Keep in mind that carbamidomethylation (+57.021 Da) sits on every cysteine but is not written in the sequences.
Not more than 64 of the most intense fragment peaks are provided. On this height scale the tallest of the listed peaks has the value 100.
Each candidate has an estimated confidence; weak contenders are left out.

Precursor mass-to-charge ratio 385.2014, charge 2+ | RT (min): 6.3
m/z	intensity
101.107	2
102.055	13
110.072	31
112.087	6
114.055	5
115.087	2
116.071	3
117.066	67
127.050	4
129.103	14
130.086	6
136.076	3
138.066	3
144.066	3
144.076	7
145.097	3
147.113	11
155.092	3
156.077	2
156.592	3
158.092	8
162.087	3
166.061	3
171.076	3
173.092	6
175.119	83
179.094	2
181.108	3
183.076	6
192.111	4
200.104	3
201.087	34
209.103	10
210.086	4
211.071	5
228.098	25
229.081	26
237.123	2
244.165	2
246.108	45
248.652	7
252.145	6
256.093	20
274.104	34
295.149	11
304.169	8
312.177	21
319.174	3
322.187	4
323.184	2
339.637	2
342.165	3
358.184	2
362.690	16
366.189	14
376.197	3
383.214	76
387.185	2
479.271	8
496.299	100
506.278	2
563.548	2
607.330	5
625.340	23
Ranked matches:
- EGSLHAR	0.25
- EGSLAHR	0.15
The peaks leave doubt about the order of one residue pair.
Fragment assignments for the first candidate:
175.119  y1
383.214  y3
496.299  y4
248.652  y4^2
274.104  b3
387.185  b4
158.092  y1-NH3
366.189  y3-NH3
479.271  y4-NH3
256.093  b3-H2O
102.055  a1
246.108  a3
376.197  parent-H2O^2
181.108  HA-CO internal
209.103  HA internal
322.187  LHA internal
110.072  immonium H
112.087  immonium R-NH3

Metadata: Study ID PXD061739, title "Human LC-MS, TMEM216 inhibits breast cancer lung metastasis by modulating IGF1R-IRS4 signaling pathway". The analysed material came from Homo sapiens. Anti-Flag affinity purification from Flag-TMEM216 293FT cell extracts, SDS-PAGE with Coomassie staining, band excision, trypsin digestion, nanoLC-MS/MS on Q Exactive, MASCOT search. Recorded for this sample: strain: 293FT; material: cells; genotype: Flag-TMEM216 expression; treatment: Flag pull-down, bait TMEM216; extract: anti-Flag affinity eluate, SDS-PAGE gel band. Proteolytic enzyme: trypsin. Instrument: Q Exactive, HCD.